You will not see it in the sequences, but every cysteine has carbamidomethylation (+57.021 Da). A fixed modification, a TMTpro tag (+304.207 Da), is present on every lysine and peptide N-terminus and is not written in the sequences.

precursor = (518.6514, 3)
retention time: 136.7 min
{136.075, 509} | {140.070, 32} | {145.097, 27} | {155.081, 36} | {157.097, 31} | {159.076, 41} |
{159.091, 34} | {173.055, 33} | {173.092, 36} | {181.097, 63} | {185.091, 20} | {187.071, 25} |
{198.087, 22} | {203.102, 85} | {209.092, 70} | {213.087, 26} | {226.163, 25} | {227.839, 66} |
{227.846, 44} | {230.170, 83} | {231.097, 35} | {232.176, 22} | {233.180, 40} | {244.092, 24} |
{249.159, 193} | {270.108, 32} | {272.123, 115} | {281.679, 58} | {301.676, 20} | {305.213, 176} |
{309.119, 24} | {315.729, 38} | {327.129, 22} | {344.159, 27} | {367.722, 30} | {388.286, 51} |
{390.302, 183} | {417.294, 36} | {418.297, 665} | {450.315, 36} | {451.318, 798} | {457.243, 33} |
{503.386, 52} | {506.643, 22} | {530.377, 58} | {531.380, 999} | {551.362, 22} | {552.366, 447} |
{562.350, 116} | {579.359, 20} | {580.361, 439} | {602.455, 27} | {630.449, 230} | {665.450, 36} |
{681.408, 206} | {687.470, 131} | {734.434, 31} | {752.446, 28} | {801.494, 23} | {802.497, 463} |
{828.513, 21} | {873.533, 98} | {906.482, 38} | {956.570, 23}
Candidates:
#1 IIVGDATEK	0.99
Mods: only the fixed ones
Error: +0.1 ppm
Intensity explained: 71%
Bond coverage: 8 of 8
Source protein: Splicing factor 45 (RBM17, Q96I25)
Protein positions: 277-285
Residues whose order the peaks leave open: none
Matched peaks: 145.097 is int AT-CO, 155.081 is int AT-H2O, 157.097 is int VG, 159.076 is int DA-CO, 173.055 is int GD, 173.092 is int AT, 187.071 is int DA, 203.102 is int TE-CO, 213.087 is int TE-H2O, 226.163 is y1^2, 231.097 is int TE, 244.092 is int GDA, 272.123 is int VGD, 281.679 is y2-H2O^2, 305.213 is intact tag, 367.722 is y4-H2O^2, 390.302 is a1, 418.297 is b1, 451.318 is y1, 503.386 is a2, 531.380 is b2, 562.350 is y2-H2O, 580.361 is y2, 602.455 is a3, 630.449 is b3, 681.408 is y3, 687.470 is b4, 734.434 is y4-H2O, 752.446 is y4, 802.497 is b5, 873.533 is b6, 906.482 is y6-H2O, 956.570 is b7-H2O

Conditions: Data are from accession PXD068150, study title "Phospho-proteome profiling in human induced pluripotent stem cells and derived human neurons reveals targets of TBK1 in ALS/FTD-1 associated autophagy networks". The specimen is from Homo sapiens. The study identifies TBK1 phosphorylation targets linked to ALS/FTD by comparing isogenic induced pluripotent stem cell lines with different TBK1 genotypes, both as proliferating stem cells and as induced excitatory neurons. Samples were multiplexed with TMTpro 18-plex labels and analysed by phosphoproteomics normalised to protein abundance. Digestion protease: trypsin. Ions fragmented via HCD.